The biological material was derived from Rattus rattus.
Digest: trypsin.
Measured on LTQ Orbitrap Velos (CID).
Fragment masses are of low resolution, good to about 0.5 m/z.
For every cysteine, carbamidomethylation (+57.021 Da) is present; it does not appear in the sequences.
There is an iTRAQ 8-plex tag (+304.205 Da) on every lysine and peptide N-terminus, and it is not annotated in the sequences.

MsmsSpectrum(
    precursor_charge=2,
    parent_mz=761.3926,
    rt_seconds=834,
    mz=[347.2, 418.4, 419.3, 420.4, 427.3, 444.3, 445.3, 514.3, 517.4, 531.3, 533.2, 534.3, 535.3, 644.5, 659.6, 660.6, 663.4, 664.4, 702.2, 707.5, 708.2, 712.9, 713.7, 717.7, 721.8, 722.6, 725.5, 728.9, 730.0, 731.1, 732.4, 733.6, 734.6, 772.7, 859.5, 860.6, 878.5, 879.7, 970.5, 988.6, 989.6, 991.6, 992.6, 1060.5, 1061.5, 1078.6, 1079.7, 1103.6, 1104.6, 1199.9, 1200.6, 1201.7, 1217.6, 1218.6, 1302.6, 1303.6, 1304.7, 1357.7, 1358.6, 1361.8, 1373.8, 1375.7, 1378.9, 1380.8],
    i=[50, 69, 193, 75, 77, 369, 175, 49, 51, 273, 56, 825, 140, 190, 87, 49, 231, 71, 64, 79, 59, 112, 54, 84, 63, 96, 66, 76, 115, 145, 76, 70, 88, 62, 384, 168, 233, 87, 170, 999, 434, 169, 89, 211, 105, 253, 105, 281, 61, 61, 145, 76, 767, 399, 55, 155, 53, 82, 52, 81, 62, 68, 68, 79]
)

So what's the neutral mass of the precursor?
1520.771 Da, calculated as (m/z − 1.00728) × 2.

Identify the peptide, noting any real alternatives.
{"NDESQLSPATR": 0.99}

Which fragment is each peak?
- 347.2: y3
- 419.3: b1
- 420.4: b1 13C
- 427.3: y4-NH3
- 444.3: y4
- 514.3: y5-NH3
- 517.4: b2-NH3
- 531.3: y5
- 534.3: b2
- 535.3: b2 13C
- 644.5: y6
- 663.4: b3
- 664.4: b3 13C
- 732.4: b4-H2O
- 859.5: y8
- 860.6: y8 13C
- 878.5: b5
- 879.7: b5 13C
- 970.5: y9-H2O
- 988.6: y9
- 989.6: y9 13C
- 991.6: b6
- 992.6: b6 13C
- 1060.5: b7-H2O
- 1061.5: b7-H2O 13C
- 1078.6: b7
- 1079.7: b7 13C
- 1103.6: y10
- 1104.6: y10 13C

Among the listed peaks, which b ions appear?
b1, b2, b3, b5, b6 and b7.

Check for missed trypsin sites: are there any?
None present.

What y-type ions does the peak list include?
y3, y4, y5, y6, y8, y9 and y10.